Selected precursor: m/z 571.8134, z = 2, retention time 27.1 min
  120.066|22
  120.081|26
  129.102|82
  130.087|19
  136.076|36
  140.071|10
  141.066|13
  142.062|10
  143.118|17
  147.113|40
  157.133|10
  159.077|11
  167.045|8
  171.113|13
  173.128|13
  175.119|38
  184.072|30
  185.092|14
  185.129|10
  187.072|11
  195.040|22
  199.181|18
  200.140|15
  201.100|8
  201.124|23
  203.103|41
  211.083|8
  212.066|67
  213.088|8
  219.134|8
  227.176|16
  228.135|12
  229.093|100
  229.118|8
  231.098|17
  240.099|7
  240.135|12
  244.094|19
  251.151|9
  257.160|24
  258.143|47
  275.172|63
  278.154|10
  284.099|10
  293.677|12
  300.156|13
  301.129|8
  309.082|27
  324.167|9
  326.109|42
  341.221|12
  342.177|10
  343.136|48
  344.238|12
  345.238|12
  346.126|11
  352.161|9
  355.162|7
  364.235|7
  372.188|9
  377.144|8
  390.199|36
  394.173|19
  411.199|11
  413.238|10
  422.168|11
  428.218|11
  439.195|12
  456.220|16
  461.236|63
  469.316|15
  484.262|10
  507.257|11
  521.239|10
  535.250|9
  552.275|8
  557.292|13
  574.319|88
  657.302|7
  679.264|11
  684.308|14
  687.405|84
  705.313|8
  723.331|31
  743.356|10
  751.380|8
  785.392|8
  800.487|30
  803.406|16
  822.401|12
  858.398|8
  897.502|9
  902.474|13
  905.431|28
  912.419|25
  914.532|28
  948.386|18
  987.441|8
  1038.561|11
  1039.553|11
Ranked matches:
#1 NNNLLLADQK (99%)
Formula: C48H83N15O17 | Error: +2.7 ppm | Matched intensity: 55% | Backbone bonds with an ion: 8 of 9 | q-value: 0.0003 | Protein's organism: Homo sapiens | Peptide ends: one end was not made by the enzyme | Order not fixed by the main ion series: none
Annotated peaks: 229.093 (b2) | 574.319 (y5) | 687.405 (y6) | 129.102 (y1-H2O) | 212.066 (b2-NH3) | 461.236 (y4) | 275.172 (y2) | 343.136 (b3) | 258.143 (y2-NH3) | 326.109 (b3-NH3) | 147.113 (y1) | 390.199 (y3) | 800.487 (y7) | 914.532 (y8) | 257.160 (y2-H2O) | 130.087 (y1-NH3) | 244.094 (internal-DQ) | 199.181 (internal-LL-CO) | 227.176 (internal-LL) | 456.220 (b4) | 200.140 (internal-NL-CO) | 300.156 (internal-LAD) | 557.292 (y5-NH3) | 341.221 (internal-NLL) | 228.135 (internal-NL) | 439.195 (b4-NH3) | 187.072 (internal-AD) | 159.077 (internal-AD-CO) | 157.133 (internal-LA-CO) | 413.238 (internal-LLAD) | 185.129 (internal-LA) | 342.177 (internal-NNL) | 897.502 (y8-NH3) | 372.188 (y3-H2O) | 552.275 (b5-NH3) | 201.100 (a2) | 211.083 (b2-H2O)

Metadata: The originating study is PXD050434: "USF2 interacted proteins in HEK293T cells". organism=Homo sapiens. Sample details: strain: HEK293T; material: cells; genotype: overexpression of GFP-USF2; treatment: GFP-Trap pull-down (bait GFP-USF2); extract: GFP-Trap eluate. The digesting enzyme was trypsin. Measured on Orbitrap Exploris 240 (HCD).